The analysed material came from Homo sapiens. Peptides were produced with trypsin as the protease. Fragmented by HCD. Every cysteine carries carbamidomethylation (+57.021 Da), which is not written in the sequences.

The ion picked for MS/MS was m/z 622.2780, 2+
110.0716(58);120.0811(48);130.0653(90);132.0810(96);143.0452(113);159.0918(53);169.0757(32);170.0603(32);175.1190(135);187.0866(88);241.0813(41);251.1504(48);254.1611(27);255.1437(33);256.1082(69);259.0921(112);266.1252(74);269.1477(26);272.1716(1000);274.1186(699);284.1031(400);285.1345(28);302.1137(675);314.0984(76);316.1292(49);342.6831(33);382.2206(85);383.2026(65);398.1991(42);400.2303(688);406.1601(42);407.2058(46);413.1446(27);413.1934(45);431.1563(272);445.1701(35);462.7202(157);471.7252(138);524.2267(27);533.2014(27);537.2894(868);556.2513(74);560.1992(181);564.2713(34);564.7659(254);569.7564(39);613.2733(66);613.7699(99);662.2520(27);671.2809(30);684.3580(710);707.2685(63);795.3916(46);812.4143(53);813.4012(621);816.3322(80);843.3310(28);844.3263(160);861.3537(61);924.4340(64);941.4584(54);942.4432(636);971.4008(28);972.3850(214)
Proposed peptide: DWEQ[Deamidated]FHQPR
Estimated probability: 0.99
Elemental formula: C56H74N16O17
Monoisotopic mass: 1242.5418 Da
Bonds covered: 8 of 8
Protein: dCTP pyrophosphatase 1 (DCTPP1, Q9H773)
Taxon: Homo sapiens
Peak annotations: {"175.12": "y1", "272.17": "y2", "400.23": "y3", "537.29": "y4", "269.15": "y4++", "684.36": "y5", "342.68": "y5++", "813.40": "y6", "407.21": "y6++", "942.44": "y7", "471.73": "y7++", "564.77": "y8++", "302.11": "b2", "431.16": "b3", "560.20": "b4", "707.27": "b5", "844.33": "b6", "972.39": "b7", "254.16": "y2-H2O", "255.14": "y2-NH3", "382.22": "y3-H2O", "383.20": "y3-NH3", "924.43": "y7-H2O", "462.72": "y7-H2O++", "556.25": "y8-NH3++", "284.10": "b2-H2O", "413.14": "b3-H2O", "274.12": "a2", "816.33": "a6", "613.27": "prec-H2O++", "613.77": "prec-NH3++", "241.08": "int EQ[Deamidated]-H2O", "259.09": "int EQ[Deamidated]", "266.13": "int HQ", "285.13": "int FH", "316.13": "int WE", "406.16": "int EQ[Deamidated]F", "413.19": "int FHQ", "445.17": "int WEQ[Deamidated]", "110.07": "immonium H", "120.08": "immonium F", "159.09": "immonium W"}